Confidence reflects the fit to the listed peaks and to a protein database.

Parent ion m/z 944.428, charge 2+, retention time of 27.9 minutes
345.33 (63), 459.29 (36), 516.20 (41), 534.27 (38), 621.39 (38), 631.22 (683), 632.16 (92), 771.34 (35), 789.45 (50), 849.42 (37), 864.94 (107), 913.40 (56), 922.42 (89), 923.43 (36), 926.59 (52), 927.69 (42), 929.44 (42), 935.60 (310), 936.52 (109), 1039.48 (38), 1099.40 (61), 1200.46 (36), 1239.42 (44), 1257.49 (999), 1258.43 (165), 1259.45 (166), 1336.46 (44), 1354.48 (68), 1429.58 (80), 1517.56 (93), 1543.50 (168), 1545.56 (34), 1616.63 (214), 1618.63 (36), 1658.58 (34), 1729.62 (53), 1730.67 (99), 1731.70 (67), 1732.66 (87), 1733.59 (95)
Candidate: [+229.1629]-DNGN[+0.9840]GTYSC[+125.0477]SYVPR [99%]
Modified residues: a TMT 6/10/11-plex tag on the N-terminus, deamidation on N4 and N-ethylmaleimide on C9
Calculated mass: 1886.8308 Da
Share of listed intensity explained: 72%
Cleavages seen: 10 of 13
Protein match: Filamin-A (Flna, Q8BTM8)
Location: 725-738
Order not fixed by the main ion series: G3-N4, Y7-S8, P13-R14
What each peak is:
345.33 → b(1)
459.29 → b(2)
534.27 → y(4)
621.39 → y(5)
631.22 → b(4)
632.16 → b(4) 13C
771.34 → b(6)-H2O
789.45 → b(6)
849.42 → y(6)
935.60 → prec-H2O++
1039.48 → b(8)
1099.40 → y(8)
1200.46 → y(9)
1257.49 → y(10)
1258.43 → y(10) 13C
1336.46 → b(10)-H2O
1354.48 → b(10)
1429.58 → y(12)
1517.56 → b(11)
1543.50 → y(13)
1616.63 → b(12)

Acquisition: Organism: Mus musculus. Digested with trypsin. Which instrument and fragmentation? LTQ Orbitrap Velos and CID. Low-resolution MS/MS; allow 0.5 m/z on fragment masses.